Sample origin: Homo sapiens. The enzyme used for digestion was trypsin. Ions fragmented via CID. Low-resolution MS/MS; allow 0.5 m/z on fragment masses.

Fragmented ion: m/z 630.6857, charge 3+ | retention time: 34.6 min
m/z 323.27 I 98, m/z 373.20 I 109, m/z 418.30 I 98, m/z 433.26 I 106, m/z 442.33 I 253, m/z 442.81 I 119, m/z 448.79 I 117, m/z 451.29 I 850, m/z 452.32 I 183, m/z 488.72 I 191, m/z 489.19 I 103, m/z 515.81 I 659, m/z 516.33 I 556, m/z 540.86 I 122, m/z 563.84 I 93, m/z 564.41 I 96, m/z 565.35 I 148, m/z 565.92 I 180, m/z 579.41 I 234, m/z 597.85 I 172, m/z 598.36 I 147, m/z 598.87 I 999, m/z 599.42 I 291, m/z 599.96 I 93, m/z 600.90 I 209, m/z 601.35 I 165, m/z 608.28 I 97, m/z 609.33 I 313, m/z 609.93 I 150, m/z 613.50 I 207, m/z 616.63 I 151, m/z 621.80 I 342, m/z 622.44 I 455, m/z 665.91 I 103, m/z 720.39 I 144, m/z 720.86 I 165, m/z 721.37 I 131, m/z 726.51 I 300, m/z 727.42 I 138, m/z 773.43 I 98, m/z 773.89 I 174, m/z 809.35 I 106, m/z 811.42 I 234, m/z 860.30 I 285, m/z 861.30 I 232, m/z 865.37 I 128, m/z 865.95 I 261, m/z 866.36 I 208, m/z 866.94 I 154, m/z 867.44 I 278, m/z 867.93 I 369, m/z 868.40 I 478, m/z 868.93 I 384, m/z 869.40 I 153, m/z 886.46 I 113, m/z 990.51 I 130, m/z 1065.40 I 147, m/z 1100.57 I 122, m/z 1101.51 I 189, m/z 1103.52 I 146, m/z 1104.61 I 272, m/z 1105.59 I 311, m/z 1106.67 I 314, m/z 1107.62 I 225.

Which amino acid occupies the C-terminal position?
Lysine, i.e. K.

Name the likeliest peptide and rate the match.
SQEDTEAVFK[+304.2071]K[+304.2071] (0.99)

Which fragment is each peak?
y1 451.29, y5²⁺ 600.90, y8²⁺ 773.43, b8 860.30, b10²⁺ 720.39, y8³⁺ or y3²⁺ 516.33, y1 13C 452.32

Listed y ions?
y1, y5 and y8.

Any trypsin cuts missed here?
After K10; 1 in total.

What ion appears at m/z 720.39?
m/z 720.39 is identified as b10²⁺, representing the first 10 residues (SQEDTEAVFK), charge 2+.

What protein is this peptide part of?
U3 small nucleolar RNA-associated protein 6 homolog (UTP6, Q9NYH9), residues 453 to 463.